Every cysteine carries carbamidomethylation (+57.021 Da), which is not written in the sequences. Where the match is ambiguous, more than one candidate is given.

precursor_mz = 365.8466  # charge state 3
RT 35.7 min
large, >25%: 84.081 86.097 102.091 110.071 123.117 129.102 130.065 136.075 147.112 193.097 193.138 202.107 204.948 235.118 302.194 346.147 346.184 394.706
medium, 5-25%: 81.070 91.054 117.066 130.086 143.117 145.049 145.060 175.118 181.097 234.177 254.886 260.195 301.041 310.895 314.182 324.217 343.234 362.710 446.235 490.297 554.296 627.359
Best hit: SGYPHFM[+15.9949]LK - 0.99
Chemical formula: C51H74N12O13S
Theoretical neutral mass: 1094.5219 Da
Share of listed intensity explained: 48%
Bonds covered: 6 of 8
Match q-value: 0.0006
Protein: Glutamine--fructose-6-phosphate aminotransferase [isomerizing] (glmS, A0A0K2GGT3)
Assignments:
84.081 immonium K-NH3
86.097 immonium L/I
110.071 immonium H
117.066 a2
129.102 y1-H2O
130.086 y1-NH3
136.075 immonium Y
145.060 b2
147.112 y1
260.195 y2
314.182 y5-CH4SO++
343.234 y3-CH4SO
346.184 y5++
362.710 y6-CH4SO++
394.706 y6++
490.297 y4-CH4SO
554.296 y4
627.359 y5-CH4SO

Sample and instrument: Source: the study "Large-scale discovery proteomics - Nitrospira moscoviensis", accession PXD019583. Taxonomy: Nitrospira moscoviensis. Recorded for this sample: run type: fraction series; strain: M-1; genome: NZ_CP011801.1; material: cells; medium: NOB mineral salts medium with nitrite; setting: membrane bioreactor, steady state; extract: soluble protein fraction, high pH reversed-phase fractionated; fraction: high pH fraction 5. Proteins were cut into peptides with trypsin. Instrument for these spectra: Q Exactive.